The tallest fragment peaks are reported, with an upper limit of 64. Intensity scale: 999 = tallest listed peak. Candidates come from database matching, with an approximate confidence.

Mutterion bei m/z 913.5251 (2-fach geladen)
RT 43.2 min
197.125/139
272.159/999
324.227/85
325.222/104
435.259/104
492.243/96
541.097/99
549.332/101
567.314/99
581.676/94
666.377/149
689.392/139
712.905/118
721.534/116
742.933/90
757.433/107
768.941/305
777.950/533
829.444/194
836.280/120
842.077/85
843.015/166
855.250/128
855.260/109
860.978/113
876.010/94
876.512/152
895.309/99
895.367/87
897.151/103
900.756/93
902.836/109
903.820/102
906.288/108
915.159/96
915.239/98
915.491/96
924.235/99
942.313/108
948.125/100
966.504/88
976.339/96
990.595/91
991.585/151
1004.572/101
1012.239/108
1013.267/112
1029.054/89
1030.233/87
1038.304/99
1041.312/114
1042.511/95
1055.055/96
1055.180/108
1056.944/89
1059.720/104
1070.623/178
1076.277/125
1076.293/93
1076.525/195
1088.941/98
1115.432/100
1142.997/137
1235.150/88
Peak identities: {"272.159": "y3 +PVG", "324.227": "b3 +LPL", "567.314": "b5 +QD", "666.377": "b6 +V", "829.444": "b7 +Y", "1070.623": "b9 +KI", "777.950": "b15²⁺", "876.010": "b17²⁺ +PV", "435.259": "b4-NH3", "768.941": "b15-H2O²⁺", "876.512": "b17²⁺ 13C"}
Matches:
1. LPLQDVYKIGGIGTVPVG [probable, 90%]
Mods: none | Theoretical neutral mass: 1825.0349 Da | Precursor mass error: +0.4 ppm | Share of listed intensity explained: 34% | Bond coverage: 7 of 17 | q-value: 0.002 | Precursor neutral mass: 1825.036 Da

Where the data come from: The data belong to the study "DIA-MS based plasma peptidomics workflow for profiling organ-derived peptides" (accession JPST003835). The sample was taken from Mus musculus. Experimental condition: material: pancreas; extract: endogenous peptide extract. No protease was used to prepare these peptides. MS/MS acquired on timsTOF HT.